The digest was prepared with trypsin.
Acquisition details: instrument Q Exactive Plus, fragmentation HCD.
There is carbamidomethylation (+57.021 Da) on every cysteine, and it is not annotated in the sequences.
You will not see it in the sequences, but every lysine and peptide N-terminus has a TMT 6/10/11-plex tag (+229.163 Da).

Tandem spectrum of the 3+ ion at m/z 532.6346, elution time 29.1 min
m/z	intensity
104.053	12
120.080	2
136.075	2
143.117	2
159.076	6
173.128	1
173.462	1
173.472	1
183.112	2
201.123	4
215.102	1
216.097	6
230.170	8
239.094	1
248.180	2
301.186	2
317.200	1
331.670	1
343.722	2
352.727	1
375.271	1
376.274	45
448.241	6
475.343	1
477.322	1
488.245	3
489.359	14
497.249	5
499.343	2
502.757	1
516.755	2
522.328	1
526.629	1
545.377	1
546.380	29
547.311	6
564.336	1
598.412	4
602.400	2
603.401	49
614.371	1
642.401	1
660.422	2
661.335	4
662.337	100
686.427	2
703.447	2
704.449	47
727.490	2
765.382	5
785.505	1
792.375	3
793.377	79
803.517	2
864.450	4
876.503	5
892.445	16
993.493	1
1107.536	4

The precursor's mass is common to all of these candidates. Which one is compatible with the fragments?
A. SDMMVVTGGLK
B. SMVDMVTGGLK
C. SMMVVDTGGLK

B fits best. The b and y ion matches total 12 for A, 15 for B and 11 for C.

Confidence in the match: confident, 99%
Assigned peaks: {"y1": 376.274, "y2": 489.359, "y3": 546.380, "y4": 603.401, "y5": 704.449, "y5^2+": 352.727, "y6": 803.517, "b1": 317.200, "b2": 448.241, "b3": 547.311, "b4": 662.337, "b5": 793.377, "b6": 892.445, "b7": 993.493, "b9": 1107.536, "y5-H2O^2+": 343.722, "y6-H2O": 785.505, "a5": 765.382, "a6": 864.450, "prec-H2O^3+": 526.629, "int TG": 159.076, "int VT-CO": 173.128, "int VT-H2O": 183.112, "int VT": 201.123, "int VD": 215.102, "int TGG": 216.097, "M immonium": 104.053, "whole tag": 230.170}